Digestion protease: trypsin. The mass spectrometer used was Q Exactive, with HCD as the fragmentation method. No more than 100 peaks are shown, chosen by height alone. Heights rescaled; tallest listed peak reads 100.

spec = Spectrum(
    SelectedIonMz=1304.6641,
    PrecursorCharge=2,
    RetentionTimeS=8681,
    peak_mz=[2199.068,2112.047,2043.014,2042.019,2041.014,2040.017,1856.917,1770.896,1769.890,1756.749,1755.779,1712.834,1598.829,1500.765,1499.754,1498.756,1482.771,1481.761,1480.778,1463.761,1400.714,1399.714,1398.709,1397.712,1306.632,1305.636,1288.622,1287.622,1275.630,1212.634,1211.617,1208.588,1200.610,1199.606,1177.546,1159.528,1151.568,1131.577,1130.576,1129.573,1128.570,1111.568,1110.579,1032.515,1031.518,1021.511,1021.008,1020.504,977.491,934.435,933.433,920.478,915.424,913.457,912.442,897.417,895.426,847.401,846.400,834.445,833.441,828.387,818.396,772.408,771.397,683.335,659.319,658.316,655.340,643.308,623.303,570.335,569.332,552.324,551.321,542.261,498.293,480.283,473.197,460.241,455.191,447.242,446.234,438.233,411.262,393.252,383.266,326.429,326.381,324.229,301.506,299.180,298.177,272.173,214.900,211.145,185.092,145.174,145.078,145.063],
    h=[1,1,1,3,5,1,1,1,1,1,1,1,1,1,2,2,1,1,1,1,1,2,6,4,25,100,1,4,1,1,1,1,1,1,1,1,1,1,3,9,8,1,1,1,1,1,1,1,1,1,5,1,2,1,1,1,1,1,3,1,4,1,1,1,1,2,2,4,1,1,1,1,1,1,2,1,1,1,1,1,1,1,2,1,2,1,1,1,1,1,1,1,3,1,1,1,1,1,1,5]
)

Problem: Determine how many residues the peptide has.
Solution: Residue count: 26.

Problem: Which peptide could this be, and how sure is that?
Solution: SPLLSAPSSGNVTPTAPPYLPDSSPR
How sure: secure, 99%

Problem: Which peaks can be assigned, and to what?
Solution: 185.09 b2, 272.17 y2, 298.18 b3, 299.18 b3 iso1, 324.23 internal PLL, 383.27 a4, 393.25 b4-H2O, 411.26 b4, 446.23 y4, 480.28 b5-H2O, 498.29 b5, 542.26 internal PSSGNV, 551.32 b6-H2O, 552.32 b6-H2O iso1, 569.33 b6, 570.34 b6 iso1, 658.32 y6, 659.32 y6 iso1, 771.40 y7, 1020.50 y20(2+), 1031.52 y9, 1032.52 y9 iso1, 1110.58 b12, 1128.57 y10, 1129.57 y10 iso1, 1130.58 y10 iso2, 1131.58 y10 iso3, 1199.61 y11, 1200.61 y11 iso1, 1211.62 b13, 1212.63 y24(2+), 1397.71 y13, 1398.71 y13 iso1, 1399.71 y13 iso2, 1400.71 y13 iso3, 1480.78 b16, 1498.76 y14, 1499.75 y14 iso1, 1500.77 y14 iso2, 2040.02 y20

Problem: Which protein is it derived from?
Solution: Phosphatidylinositol-4,5-bisphosphate 4-phosphatase (TMEM55A, A0A8V0Y396, Gallus gallus), residues 10 to 35.

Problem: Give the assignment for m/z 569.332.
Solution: Identity of m/z 569.332: b6 - the first 6 residues (SPLLSA), charge 1+.

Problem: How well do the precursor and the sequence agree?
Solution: That is an error of -1.7 ppm, since the calculated m/z is 1304.6663.